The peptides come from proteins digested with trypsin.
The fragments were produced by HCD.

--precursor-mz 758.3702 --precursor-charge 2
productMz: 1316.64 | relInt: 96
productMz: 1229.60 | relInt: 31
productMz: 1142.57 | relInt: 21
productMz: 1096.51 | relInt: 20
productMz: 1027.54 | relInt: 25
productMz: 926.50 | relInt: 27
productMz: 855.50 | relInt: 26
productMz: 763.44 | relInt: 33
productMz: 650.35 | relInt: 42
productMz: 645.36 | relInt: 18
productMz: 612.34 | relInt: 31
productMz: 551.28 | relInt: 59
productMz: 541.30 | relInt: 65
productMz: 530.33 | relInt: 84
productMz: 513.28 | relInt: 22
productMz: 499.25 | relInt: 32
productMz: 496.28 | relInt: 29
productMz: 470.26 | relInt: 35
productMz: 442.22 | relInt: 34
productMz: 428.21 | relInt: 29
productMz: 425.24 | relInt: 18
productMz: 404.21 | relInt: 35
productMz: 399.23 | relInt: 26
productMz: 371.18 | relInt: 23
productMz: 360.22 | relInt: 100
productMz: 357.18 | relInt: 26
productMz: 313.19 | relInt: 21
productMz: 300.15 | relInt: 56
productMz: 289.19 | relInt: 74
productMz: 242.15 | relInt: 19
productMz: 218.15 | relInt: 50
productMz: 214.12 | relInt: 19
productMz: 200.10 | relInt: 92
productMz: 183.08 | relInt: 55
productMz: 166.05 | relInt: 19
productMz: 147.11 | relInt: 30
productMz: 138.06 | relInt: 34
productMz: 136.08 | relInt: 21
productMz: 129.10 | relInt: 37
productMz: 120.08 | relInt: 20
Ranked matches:
1. AQSSDTYIVFGEAK, probability 0.99
Calculated mass: 1514.7253 Da; Mass error: +0.4 ppm; Share of listed intensity explained: 44%; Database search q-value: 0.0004; Order not shown by the fragments: A1-Q2, G11-E12
Ion assignments:
120.08  Imm-F
129.10  y1-H2O
136.08  Imm-Y
147.11  y1
183.08  b2-NH3
200.10  b2
218.15  y2
404.21  y4
551.28  y5
650.35  y6
763.44  y7
926.50  y8
1027.54  y9
1142.57  y10
1229.60  y11
1316.64  y12